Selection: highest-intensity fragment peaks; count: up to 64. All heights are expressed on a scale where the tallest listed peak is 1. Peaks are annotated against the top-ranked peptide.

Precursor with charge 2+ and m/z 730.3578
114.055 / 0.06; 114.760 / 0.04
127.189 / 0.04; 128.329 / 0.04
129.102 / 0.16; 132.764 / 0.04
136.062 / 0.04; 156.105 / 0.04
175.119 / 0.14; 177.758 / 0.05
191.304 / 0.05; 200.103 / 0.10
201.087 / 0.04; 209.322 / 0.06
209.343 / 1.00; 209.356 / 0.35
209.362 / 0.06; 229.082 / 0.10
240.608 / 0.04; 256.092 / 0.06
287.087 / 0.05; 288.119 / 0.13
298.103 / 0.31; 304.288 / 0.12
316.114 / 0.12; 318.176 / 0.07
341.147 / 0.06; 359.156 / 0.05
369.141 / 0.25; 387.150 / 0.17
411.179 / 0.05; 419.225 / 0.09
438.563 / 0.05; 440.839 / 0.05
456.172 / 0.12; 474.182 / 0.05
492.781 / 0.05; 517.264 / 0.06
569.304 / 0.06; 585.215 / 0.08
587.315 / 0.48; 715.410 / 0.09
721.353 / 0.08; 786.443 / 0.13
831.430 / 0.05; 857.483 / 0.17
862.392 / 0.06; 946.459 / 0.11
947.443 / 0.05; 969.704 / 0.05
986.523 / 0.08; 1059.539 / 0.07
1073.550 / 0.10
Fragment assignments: 318.176 y4; 419.225 y5 +T; 587.315 y7 +PA; 715.410 y8 +K; 786.443 y9 +A; 857.483 y10 +A; 986.523 y11 +E; 1073.550 y12 +S; 114.055 b1 +(ac)-A; 229.082 b2 +D; 316.114 b3 +S; 387.150 b4 +A; 474.182 b5 +S; 129.102 y1-18; 569.304 y7-18; 298.103 b3-18; 369.141 b4-18; 456.172 b5-18; 585.215 b6-18; 201.087 a2; 288.119 a3; 359.156 a4; 721.353 precursor-18^2
Peptide call: (ac)-ADSASEAAKPATGGGK (99%)
Elemental formula: C59H98N18O25; Explained intensity: 49%; Backbone bonds with an ion: 11 of 15

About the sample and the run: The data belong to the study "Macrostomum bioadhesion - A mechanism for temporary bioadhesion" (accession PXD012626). In terms of species, the sample is from Macrostomum lignano. Footprint, tail tissue or PNA pull-down proteins reduced (DTT), alkylated (iodoacetamide), digested with trypsin, chymotrypsin, V8, LysC or LysN, ZipTip C18 cleanup; nano-HPLC C18 column coupled to Q Exactive. Sample conditions: strain: DV1. The protease here was trypsin. Run on Q Exactive, fragmented with HCD.